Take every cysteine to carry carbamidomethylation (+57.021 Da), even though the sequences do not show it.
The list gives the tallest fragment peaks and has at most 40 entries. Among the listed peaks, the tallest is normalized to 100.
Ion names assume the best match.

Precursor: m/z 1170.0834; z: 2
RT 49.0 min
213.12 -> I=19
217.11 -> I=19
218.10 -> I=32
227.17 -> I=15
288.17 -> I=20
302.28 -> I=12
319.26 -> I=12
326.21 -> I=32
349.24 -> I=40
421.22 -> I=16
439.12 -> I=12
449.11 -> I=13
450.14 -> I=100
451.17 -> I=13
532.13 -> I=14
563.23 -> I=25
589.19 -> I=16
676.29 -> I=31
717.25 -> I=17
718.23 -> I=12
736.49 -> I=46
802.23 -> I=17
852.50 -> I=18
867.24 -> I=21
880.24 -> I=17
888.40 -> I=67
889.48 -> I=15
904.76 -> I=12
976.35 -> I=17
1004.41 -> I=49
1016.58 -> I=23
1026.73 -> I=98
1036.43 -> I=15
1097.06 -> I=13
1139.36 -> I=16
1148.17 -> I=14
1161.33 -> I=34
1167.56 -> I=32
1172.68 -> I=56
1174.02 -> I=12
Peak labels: 218.10 is y2; 288.17 is b3; 349.24 is y3; 450.14 is y4; 451.17 is y4 isotope; 532.13 is b5; 563.23 is y5; 589.19 is b6; 676.29 is y6; 736.49 is b7; 867.24 is b8; 888.40 is y8; 889.48 is y8 isotope; 904.76 is y16^2+; 976.35 is a9; 1004.41 is b9; 1016.58 is y9; 1026.73 is y18^2+; 1097.06 is b20^2+; 1161.33 is precursor-H2O^2+; 1167.56 is b10; 1172.68 is y11
Leading candidate: TGEPFGFMHYGVKPDIITMAK
Assignment confidence: confident, 99%
Modified residues: none
Chemical formula: C108H163N25O29S2
Theoretical neutral mass: 2338.1490 Da
Matched intensity: 73%
Cleavages seen: 15 of 20
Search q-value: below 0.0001
From protein: Uncharacterized aminotransferase YhxA (yhxA, P33189)
Position in protein: 263-283
Organism: Bacillus subtilis
Neutral mass: 2338.152 Da
Residues whose order the peaks leave open: T1-E3, P4-F5, G11-V12, P14-D15

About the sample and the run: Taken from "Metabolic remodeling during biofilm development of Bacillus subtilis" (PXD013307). The material is from Bacillus subtilis subsp. subtilis NCIB 3610 = ATCC 6051 = DSM 10. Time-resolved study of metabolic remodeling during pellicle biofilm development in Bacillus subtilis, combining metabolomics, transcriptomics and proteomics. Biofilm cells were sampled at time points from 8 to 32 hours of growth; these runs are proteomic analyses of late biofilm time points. Conditions of this sample: strain: NCIB 3610; material: pellicle biofilm cells; time: 28 h. Protease for the digest: trypsin. Fragmentation technique: HCD. Expect fragment mass errors of up to 0.5 m/z.